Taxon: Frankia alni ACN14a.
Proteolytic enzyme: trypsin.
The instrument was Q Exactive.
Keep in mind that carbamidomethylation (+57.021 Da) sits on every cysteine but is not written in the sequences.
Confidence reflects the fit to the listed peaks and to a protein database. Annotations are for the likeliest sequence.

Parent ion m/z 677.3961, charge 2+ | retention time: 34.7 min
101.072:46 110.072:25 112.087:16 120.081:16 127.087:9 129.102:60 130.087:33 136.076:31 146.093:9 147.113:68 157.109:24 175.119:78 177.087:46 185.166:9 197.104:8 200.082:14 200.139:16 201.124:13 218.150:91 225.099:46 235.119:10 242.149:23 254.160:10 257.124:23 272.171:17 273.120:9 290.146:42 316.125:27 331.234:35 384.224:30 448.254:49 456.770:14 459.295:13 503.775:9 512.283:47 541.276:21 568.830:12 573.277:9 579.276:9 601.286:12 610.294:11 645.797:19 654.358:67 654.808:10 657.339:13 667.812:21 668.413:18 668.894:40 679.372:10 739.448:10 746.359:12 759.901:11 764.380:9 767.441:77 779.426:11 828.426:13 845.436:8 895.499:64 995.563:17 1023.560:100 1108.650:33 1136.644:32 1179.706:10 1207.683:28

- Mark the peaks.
  * 147.113 = y1
* 218.150 = y2
* 331.234 = y3
* 459.295 = y4
* 254.160 = b2
* 541.276 = b5
* 654.358 = b6
* 767.441 = b7
* 384.224 = b7++
* 895.499 = b8
* 448.254 = b8++
* 1023.560 = b9
* 512.283 = b9++
* 1136.644 = b10
* 568.830 = b10++
* 1207.683 = b11
* 129.102 = y1-H2O
* 130.087 = y1-NH3
* 200.139 = y2-H2O
* 201.124 = y2-NH3
* 503.775 = b9-NH3++
* 739.448 = a7
* 995.563 = a9
* 1108.650 = a10
* 242.149 = int. LQ
* 257.124 = int. QQ
* 101.072 = immonium Q
* 112.087 = immonium R-NH3

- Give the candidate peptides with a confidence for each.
  RPSAEILQQIAK
Match confidence: very high